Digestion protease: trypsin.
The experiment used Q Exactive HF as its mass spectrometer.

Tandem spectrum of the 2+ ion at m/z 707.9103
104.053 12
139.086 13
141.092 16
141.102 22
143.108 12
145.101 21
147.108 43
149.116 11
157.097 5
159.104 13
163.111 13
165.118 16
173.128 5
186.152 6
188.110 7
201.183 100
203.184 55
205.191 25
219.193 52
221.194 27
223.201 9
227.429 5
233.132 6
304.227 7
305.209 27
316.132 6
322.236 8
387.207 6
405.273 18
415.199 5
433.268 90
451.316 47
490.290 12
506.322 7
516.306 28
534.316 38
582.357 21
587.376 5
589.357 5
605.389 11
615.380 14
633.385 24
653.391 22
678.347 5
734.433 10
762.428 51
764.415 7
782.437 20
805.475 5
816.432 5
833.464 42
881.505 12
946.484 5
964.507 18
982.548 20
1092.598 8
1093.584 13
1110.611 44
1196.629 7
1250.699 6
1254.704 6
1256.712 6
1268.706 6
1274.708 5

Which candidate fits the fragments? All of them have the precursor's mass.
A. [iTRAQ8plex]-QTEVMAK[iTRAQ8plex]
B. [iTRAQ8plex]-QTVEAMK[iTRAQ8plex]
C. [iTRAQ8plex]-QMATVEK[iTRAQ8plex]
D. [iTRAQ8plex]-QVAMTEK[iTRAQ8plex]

Pick B, [iTRAQ8plex]-QTVEAMK[iTRAQ8plex]. How many b and y ions does each candidate match? 8 for A, 12 for B, 4 for C and 4 for D.

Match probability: 0.99
Peaks accounted for: 451.32: y1 | 582.36: y2 | 653.39: y3 | 782.44: y4 | 881.51: y5 | 982.55: y6 | 433.27: b1 | 534.32: b2 | 633.39: b3 | 762.43: b4 | 833.46: b5 | 964.51: b6 | 764.42: y4-H2O | 516.31: b2-H2O | 615.38: b3-H2O | 816.43: b5-NH3 | 946.48: b6-H2O | 405.27: a1 | 506.32: a2 | 605.39: a3 | 734.43: a4 | 104.05: M immonium | 305.21: intact tag